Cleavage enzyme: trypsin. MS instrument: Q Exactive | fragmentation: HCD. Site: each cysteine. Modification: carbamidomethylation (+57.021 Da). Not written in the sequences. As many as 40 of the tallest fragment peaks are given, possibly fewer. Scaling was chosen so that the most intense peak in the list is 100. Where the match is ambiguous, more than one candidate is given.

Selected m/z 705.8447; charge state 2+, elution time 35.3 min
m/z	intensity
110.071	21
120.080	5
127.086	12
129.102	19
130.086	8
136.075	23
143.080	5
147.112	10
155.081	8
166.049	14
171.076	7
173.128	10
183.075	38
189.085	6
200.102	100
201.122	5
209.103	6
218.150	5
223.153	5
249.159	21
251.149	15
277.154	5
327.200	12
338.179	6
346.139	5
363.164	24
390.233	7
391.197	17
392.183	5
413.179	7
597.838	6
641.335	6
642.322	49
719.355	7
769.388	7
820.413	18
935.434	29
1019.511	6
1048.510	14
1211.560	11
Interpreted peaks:
* 129.102 = y(1)-H2O
* 130.086 = y(1)-NH3
* 136.075 = Y immonium
* 147.112 = y(1)
* 171.076 = int. TS-H2O
* 183.075 = b(2)-NH3
* 189.085 = int. TS
* 200.102 = b(2)
* 249.159 = int. YI-CO
* 277.154 = int. YI
* 346.139 = b(3)-NH3
* 363.164 = b(3)
* 390.233 = y(4)
* 719.355 = y(7)
* 820.413 = y(8)
* 935.434 = y(9)
* 1048.510 = y(10)
Matches: {"AQYIDTSNQSGVK": 0.99}
Modifications: none | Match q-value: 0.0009 | Neutral mass: 1409.675 Da | Order not shown by the fragments: A1-Q2, S7-Q9, S10-V12